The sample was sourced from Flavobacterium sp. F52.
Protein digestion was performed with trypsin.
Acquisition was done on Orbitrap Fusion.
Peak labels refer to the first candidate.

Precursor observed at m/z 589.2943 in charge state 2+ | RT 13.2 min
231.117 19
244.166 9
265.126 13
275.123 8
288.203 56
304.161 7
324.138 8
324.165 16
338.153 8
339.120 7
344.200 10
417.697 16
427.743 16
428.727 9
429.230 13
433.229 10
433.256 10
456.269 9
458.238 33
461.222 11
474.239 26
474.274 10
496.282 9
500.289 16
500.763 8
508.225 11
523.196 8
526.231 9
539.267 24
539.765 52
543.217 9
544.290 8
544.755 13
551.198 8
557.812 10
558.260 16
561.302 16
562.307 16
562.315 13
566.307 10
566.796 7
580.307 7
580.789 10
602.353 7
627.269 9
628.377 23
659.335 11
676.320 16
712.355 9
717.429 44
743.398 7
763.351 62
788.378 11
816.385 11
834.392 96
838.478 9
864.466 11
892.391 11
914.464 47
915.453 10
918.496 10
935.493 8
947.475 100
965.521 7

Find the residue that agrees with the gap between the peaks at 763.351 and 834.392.
Gap 71.041: alanine (A), residue mass 71.037.

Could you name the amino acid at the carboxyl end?
Arginine [R].

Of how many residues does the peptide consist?
The peptide is 10 residues long.

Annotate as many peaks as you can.
y2 +ER: 304.161
y4 +EK: 561.302
y5 +D: 676.320
y6 +S: 763.351
y7 +A: 834.392
y7(2+): 417.697
y8 +L: 947.475
y8(2+): 474.239
y9(2+) +M: 539.765
b2 +VM: 231.117
b3 +L: 344.200
y7-H2O: 816.385
parent-NH3(2+): 580.789

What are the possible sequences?
#1 VMLASDEKER	99%

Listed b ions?
b2 and b3.